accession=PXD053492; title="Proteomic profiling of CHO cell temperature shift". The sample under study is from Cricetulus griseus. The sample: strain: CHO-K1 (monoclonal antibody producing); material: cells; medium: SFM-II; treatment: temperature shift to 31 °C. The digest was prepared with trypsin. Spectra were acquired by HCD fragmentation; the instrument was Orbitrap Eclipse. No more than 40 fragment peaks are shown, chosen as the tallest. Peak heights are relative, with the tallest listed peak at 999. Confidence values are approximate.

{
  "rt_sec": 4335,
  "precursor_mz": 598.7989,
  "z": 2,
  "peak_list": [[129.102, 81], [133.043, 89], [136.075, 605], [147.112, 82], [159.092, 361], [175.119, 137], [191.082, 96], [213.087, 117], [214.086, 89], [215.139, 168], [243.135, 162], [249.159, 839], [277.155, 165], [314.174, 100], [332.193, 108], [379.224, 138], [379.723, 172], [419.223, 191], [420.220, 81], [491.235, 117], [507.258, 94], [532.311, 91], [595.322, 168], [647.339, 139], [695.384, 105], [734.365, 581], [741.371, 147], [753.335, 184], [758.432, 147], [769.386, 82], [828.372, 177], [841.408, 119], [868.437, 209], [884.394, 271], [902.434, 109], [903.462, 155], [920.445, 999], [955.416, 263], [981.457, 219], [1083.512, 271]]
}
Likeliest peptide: IYWSDLSQGK
P(correct): 99%
Chemical formula: C55H81N13O17
Theoretical neutral mass: 1195.5873 Da
Bond coverage: 8 of 9
Observed mass: 1195.583 Da
Stretches of unproven order: Q8-G9
Labelled peaks: y1-H2O (129.102) | Y immonium (136.075) | y1 (147.112) | W immonium (159.092) | a2 (249.159) | b2 (277.155) | y3 (332.193) | y4 (419.223) | y5 (532.311) | y6 (647.339) | y7 (734.365) | y8-H2O (902.434) | y8 (920.445) | y9 (1083.512)